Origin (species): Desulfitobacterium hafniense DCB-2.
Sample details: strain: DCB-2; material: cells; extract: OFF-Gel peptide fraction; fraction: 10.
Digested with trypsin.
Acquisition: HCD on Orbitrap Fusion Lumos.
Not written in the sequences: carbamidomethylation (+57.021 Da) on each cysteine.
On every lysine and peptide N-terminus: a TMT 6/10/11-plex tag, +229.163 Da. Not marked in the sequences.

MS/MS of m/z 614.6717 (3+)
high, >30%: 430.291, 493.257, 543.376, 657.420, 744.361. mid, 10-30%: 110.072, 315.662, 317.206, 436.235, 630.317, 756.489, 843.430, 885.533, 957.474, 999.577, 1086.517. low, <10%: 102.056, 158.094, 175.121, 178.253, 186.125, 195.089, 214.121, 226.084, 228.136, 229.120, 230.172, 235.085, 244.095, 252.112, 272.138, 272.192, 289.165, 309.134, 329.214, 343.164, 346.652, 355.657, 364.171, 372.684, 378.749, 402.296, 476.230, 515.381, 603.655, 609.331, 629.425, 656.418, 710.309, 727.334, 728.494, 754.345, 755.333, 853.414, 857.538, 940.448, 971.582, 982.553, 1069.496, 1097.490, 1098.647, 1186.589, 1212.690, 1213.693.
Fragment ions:
175.121	y1 +R
289.165	y3 +GG
436.235	y4 +F
493.257	y5 +G
630.317	y6 +H
315.662	y6^2
744.361	y7 +N
372.684	y7^2
843.430	y8 +V
957.474	y9 +N
1086.517	y10 +E
317.206	b1 +S
430.291	b2 +I
543.376	b3 +L
657.420	b4 +N
756.489	b5 +V
885.533	b6 +E
999.577	b7 +N
1098.647	b8 +V
1212.690	b9 +N
158.094	y1-17
272.138	y3-17
476.230	y5-17
727.334	y7-17
364.171	y7-17^2
940.448	y9-17
1069.496	y10-17
982.553	b7-17
402.296	a2
515.381	a3
629.425	a4
728.494	a5
857.538	a6
971.582	a7
186.125	internal NV-28
195.089	internal HG
214.121	internal NV
226.084	internal EN-18
228.136	internal LN
229.120	internal VE
244.095	internal EN
252.112	internal NH
309.134	internal NHG
343.164	internal NVE
102.056	Imm-E
110.072	Imm-H
230.172	tag ion
1213.693	b9+i
Likeliest peptide: SILNVENVNHGFGGR
Estimated confidence: 99%
Competing matches: none found
Formula: C77[13C]4H129N24[15N]O24; Calculated mass: 1840.9747 Da; From protein: ABC transporter related (Dhaf_3134, B8G096); Organism: Desulfitobacterium hafniense; Stretches of unproven order: none